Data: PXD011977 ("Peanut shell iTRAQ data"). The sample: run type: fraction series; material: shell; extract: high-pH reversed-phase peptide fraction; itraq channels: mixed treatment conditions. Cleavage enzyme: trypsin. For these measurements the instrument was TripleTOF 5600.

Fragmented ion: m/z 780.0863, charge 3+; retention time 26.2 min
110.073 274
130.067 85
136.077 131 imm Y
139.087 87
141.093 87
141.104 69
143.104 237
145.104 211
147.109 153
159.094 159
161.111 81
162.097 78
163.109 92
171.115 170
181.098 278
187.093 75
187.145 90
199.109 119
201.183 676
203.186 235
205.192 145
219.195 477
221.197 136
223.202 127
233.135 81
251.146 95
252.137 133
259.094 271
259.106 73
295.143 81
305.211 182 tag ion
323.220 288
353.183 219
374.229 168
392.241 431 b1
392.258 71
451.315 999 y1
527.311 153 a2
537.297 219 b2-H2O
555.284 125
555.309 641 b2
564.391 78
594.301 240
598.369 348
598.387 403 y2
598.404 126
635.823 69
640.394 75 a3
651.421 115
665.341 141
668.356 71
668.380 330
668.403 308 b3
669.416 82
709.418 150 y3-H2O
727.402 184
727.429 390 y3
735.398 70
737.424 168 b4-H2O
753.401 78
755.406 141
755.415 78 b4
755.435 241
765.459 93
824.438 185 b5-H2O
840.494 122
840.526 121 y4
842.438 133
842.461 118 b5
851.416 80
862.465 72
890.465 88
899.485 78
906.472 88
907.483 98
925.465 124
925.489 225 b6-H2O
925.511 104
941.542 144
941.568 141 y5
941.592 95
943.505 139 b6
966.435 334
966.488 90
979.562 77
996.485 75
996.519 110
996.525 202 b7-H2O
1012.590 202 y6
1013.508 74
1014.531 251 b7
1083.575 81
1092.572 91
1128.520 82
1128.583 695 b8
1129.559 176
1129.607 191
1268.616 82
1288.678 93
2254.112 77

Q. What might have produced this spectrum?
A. {"(itraq8)-SYISSTANPTATLEFK(itraq8)": "firm, 99%"}

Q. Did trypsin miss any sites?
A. No missed cleavages.

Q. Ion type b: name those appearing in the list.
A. b1, b2, b3, b4, b5, b6, b7 and b8.

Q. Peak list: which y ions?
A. y1, y2, y3, y4, y5 and y6.

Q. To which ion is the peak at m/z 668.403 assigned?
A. m/z 668.403 is labelled b3, which refers to the first 3 residues (SYI), charge 1+.